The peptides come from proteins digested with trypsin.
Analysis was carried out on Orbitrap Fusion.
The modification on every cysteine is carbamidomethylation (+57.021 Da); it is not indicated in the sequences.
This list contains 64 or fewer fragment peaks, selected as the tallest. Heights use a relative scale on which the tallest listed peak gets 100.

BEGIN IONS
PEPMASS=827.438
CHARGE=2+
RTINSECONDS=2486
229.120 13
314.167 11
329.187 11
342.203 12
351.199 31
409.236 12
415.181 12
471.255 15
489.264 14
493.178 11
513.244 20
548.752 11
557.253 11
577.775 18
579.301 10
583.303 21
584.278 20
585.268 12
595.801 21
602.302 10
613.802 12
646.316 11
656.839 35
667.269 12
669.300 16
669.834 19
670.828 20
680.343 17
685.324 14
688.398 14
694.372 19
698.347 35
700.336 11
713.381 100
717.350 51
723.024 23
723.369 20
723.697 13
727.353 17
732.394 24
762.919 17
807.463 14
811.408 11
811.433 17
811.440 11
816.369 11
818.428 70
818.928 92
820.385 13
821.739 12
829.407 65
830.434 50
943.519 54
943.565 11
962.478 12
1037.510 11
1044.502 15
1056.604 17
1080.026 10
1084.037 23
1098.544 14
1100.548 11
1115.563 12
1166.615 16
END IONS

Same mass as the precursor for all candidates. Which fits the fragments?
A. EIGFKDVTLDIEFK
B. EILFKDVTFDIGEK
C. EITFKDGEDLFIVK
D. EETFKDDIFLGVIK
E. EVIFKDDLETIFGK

Answer: E (EVIFKDDLETIFGK). Matched ions (b and y): 1 for A, 1 for B, 1 for C, 1 for D and 13 for E.

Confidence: 0.99
Fragment ions: [(229.120, "b2"), (342.203, "b3"), (351.199, "y3"), (471.255, "b4-H2O"), (489.264, "b4"), (583.303, "y10 2+"), (595.801, "b10 2+"), (656.839, "y11 2+"), (694.372, "y6"), (713.381, "y12 2+"), (717.350, "b12-NH3 2+"), (732.394, "b6"), (762.919, "y13 2+"), (807.463, "y7"), (818.428, "prec-H2O 2+"), (818.928, "prec-NH3 2+"), (829.407, "b7-H2O"), (1037.510, "y9")]